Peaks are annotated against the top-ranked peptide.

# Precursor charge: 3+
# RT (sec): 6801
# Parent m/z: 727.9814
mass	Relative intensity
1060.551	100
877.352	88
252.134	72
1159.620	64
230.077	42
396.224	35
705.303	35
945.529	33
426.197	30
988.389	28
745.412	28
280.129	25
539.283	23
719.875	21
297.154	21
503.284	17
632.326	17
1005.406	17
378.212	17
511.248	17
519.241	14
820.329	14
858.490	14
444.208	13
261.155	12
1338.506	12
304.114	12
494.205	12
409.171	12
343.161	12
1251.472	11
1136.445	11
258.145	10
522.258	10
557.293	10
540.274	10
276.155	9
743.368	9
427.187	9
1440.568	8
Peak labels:
| m/z | ion |
|---|---|
| 261.155 | y2 +NK |
| 519.241 | y4 +EQ(+0.98) |
| 705.303 | y6 +GE |
| 820.329 | y7 +D |
| 877.352 | y8 +G |
| 1005.406 | y9 +Q |
| 1136.445 | y10 +M |
| 1251.472 | y11 +D |
| 1338.506 | y12 +S |
| 230.077 | b2 +DN |
| 343.161 | b3 +L |
| 444.208 | b4 +T |
| 557.293 | b5 +L |
| 743.368 | b6 +W |
| 988.389 | y9-NH3 |
| 494.205 | y9-H2O^2 |
| 426.197 | b4-H2O |
| 427.187 | b4-NH3 |
| 539.283 | b5-H2O |
| 304.114 | int TSD |
ID: DNLTLWTSDMQGDGEEQ(+0.98)NK, probability 0.85; else DNLTLWTSDMQGDGEEQN(+0.98)K, probability 0.10
The peaks do not settle the modification site.
Precursor error: +2.5 ppm
Bond coverage: 14 of 18
From protein: 14-3-3 protein epsilon (YWHAE, P62258)
Residues: 226-244
Protein's organism: Homo sapiens
Measured neutral mass: 2180.922 Da
Residues whose order the peaks leave open: D1-N2, G14-E15, E16-Q17, N18-K19

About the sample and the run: In terms of species, the sample is from Homo sapiens. Sample conditions: run type: fraction series; material: cell lysate tryptic digest; method: 2D SCX-RP UHPLC-MS/MS, long gradients; fraction: SCX 10 mM salt step. Proteins were subjected to digestion with trypsin. Fragmentation | HCD.